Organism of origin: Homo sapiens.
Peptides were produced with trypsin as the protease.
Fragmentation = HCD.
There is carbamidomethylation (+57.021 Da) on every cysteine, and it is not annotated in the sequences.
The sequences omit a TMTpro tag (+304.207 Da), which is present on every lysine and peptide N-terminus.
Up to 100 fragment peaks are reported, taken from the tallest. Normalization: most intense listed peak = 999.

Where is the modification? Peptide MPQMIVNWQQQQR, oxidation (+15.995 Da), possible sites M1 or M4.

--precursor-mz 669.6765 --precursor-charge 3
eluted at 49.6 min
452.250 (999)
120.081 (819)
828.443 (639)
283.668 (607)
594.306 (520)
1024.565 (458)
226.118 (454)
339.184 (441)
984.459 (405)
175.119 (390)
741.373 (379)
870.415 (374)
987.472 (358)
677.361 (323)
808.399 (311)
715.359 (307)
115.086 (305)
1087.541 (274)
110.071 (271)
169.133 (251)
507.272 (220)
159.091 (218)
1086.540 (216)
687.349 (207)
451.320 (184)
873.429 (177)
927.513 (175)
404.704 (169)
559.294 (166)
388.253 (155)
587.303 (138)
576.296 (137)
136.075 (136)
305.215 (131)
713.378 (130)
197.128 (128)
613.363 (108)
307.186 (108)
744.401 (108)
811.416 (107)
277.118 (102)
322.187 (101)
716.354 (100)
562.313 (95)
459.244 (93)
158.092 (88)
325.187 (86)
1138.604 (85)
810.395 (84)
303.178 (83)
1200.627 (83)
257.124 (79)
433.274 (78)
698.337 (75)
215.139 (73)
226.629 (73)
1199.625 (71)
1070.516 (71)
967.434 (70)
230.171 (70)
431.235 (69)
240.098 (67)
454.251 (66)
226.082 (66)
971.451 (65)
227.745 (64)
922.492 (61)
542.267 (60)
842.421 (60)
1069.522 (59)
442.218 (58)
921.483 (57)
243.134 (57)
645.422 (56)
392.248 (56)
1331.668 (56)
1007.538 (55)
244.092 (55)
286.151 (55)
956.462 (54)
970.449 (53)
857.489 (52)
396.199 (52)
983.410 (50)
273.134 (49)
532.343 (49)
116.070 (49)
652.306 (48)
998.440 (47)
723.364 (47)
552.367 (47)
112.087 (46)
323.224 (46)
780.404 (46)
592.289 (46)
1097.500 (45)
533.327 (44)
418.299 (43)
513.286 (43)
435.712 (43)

It is on M1, making the peptide M[+15.9949]PQMIVNWQQQQR. Modification at M1 explains b1 at 452.250 and b3 at 677.361; modification at M4 does not.

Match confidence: almost certain, 99%
Ions assigned:
452.25	b1
175.12	y1
987.47	y7
677.36	b3
808.40	b4
1087.54	y8 isotope
159.09	W immonium
1086.54	y8
687.35	y5
873.43	y6
559.29	y4
305.22	tag ion
613.36	b3-CH4SO
744.40	b4-CH4SO
158.09	y1-NH3
303.18	y2
1200.63	y9 isotope
1199.63	y9
1070.52	y8-NH3 isotope
431.24	y3
971.45	y7-NH3 isotope
922.49	b5 isotope
542.27	y4-NH3
1069.52	y8-NH3
921.48	b5
286.15	y2-NH3
970.45	y7-NH3
857.49	b5-CH4SO
112.09	R-NH3 immonium
780.40	a4